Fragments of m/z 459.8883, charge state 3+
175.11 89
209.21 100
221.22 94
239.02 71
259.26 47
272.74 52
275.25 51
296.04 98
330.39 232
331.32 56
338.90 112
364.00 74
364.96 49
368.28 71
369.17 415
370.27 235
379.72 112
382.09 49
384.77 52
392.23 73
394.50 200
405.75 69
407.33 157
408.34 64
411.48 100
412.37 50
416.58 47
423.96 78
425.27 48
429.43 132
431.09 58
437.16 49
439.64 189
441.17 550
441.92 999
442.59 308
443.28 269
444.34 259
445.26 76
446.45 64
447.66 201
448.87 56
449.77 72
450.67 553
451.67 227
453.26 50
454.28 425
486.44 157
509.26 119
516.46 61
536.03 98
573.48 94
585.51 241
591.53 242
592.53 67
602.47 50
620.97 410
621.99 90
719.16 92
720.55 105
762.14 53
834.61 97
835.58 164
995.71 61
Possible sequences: {"HAVVHDQETGER": "99%"}
Calculated monoisotopic mass: 1376.6433 Da
Error: -0.2 ppm
Matched intensity: 26%
Bond coverage: 9 of 11
Observed mass: 1376.643 Da
Order not shown by the fragments: E8-T9, G10-E11
What each peak is: {"175.11": "y1", "719.16": "y6", "834.61": "y7", "486.44": "y8²⁺", "536.03": "y9²⁺", "585.51": "y10²⁺", "620.97": "y11²⁺", "209.21": "b2", "407.33": "b4", "272.74": "b5²⁺", "330.39": "b6²⁺", "394.50": "b7²⁺", "509.26": "b9²⁺", "602.47": "b11²⁺", "454.28": "precursor-H2O³⁺"}

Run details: The sample material stems from Selaginella moellendorffii. Recorded for this sample: run type: fraction series; material: green tissue; extract: native protein extract, size exclusion chromatography; fraction: SEC fraction 03. The proteins underwent trypsin digestion. Note that the instrument was Orbitrap Fusion Lumos. Fragments were measured at unit resolution, so match them within 0.5 m/z.